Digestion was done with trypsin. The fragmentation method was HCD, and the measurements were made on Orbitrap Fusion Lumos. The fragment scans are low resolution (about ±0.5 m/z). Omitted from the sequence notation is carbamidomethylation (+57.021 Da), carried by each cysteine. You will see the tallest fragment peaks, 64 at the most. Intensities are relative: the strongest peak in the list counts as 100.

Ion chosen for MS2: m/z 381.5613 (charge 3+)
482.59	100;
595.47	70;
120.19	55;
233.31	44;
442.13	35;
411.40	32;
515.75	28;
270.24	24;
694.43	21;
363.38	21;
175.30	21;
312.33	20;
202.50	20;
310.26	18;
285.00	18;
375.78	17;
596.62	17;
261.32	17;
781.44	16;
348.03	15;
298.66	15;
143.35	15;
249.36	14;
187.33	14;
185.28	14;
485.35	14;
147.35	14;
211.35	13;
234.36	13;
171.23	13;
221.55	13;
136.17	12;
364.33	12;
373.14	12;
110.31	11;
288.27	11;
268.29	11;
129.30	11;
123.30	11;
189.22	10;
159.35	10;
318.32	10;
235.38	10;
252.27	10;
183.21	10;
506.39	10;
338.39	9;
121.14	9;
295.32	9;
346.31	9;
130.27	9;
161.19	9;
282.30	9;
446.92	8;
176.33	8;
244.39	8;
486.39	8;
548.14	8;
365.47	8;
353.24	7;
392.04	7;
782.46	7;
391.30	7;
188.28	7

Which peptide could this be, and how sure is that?
LFTSVIAVHR, 99%

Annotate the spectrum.
mz,ion
110.31,Imm-H
120.19,Imm-F
175.30,y1+
233.31,a2+
261.32,b2+
295.32,y2-NH3+ or y8+++
312.33,y2+
348.03,y6++
375.78,parent-H2O+++
391.30,y7++
411.40,y3+
442.13,y8++
482.59,y4+
595.47,y5+
596.62,y5+ isotope

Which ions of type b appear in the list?
b2.

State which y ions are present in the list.
y1, y2, y3, y4, y5, y6, y7 and y8.

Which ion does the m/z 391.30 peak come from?
Identity of m/z 391.30: y7++ - the last 7 residues (SVIAVHR), charge 2+.

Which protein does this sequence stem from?
BBSome complex member BBS5 (Bbs5, Q9CZQ9), residues 120 to 129.